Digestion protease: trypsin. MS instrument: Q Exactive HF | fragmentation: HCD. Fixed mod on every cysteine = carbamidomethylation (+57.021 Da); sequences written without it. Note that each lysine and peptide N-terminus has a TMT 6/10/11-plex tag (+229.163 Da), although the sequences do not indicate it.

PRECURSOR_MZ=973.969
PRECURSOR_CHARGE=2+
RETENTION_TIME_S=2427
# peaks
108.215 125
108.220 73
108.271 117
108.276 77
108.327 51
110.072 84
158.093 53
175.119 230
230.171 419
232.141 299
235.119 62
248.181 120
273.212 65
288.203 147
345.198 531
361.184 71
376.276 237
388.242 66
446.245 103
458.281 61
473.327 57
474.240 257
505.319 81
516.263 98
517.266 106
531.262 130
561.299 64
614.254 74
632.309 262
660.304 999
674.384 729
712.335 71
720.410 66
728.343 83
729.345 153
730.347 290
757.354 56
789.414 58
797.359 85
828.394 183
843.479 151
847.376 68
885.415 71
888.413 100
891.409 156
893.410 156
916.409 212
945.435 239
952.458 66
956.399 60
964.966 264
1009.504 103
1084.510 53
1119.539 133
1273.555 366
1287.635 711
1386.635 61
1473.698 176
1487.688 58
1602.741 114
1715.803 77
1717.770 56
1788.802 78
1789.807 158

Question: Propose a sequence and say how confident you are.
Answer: DEGEPAGSWDLTVEGR (prob. 0.99)

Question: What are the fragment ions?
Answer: 158.093 y1-NH3, 175.119 y1, 230.171 intact tag, 232.141 y2, 345.198 b1, 361.184 y3, 446.245 a2, 474.240 b2, 531.262 b3, 561.299 y5, 614.254 int. PAGSWD, 632.309 a4, 660.304 b4, 674.384 y6, 728.343 y14-H2O²⁺, 757.354 b5, 789.414 y7, 828.394 b6, 885.415 b7, 964.966 parent-H2O²⁺, 1119.539 y10, 1273.555 b10, 1287.635 y12, 1386.635 b11, 1473.698 y14, 1487.688 b12, 1602.741 y15, 1715.803 b14

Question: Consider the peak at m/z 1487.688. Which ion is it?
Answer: That peak, m/z 1487.688, is b12: the first 12 residues (DEGEPAGSWDLT), charge 1+.

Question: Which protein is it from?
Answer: Carboxypeptidase N subunit 2 (Cpn2, Q9DBB9), residues 460 to 475.

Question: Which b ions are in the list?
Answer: b1, b2, b3, b4, b5, b6, b7, b10, b11, b12 and b14.